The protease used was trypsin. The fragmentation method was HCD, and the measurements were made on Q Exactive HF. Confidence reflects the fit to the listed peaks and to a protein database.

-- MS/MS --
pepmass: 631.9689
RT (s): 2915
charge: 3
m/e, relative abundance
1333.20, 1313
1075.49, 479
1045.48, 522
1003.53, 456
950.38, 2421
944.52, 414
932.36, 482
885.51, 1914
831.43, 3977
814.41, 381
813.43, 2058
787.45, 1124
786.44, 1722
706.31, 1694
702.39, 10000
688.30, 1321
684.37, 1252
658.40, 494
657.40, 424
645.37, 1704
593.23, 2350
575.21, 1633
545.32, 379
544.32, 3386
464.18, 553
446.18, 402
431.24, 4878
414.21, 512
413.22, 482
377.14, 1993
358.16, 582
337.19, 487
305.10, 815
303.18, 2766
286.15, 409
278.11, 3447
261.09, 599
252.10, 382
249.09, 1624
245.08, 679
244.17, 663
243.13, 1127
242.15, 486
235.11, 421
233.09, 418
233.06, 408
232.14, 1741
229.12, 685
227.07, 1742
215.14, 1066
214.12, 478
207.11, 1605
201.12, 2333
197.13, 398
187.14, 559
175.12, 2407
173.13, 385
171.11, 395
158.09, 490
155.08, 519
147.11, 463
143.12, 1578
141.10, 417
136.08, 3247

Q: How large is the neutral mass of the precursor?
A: 1892.885 Da, calculated as (m/z − 1.00728) × 3.

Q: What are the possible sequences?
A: M[+15.9949]TQSEIEDLEGTLQAGR
Probability: 99%
Alternative assignments: none in contention

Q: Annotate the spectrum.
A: y1 at 175.12 | y2 at 232.14 | y3 at 303.18 | y4 at 431.24 | y5 at 544.32 | y6 at 645.37 | y7 at 702.39 | y8 at 831.43 | y9 at 944.52 | b2 at 249.09 | b3 at 377.14 | b4 at 464.18 | b5 at 593.23 | b6 at 706.31 | b8 at 950.38 | y1-NH3 at 158.09 | y3-NH3 at 286.15 | y4-H2O at 413.22 | y4-NH3 at 414.21 | y7-H2O at 684.37 | y8-H2O at 813.43 | y8-NH3 at 814.41 | b4-H2O at 446.18 | b5-H2O at 575.21 | b6-H2O at 688.30 | b8-H2O at 932.36 | internal TL-CO at 187.14 | internal TL-H2O at 197.13 | internal DL-CO at 201.12 | internal TL at 215.14 | internal ED-H2O at 227.07 | internal DL at 229.12 | internal LQ at 242.15 | internal EI at 243.13 | internal ED at 245.08 | internal IED at 358.16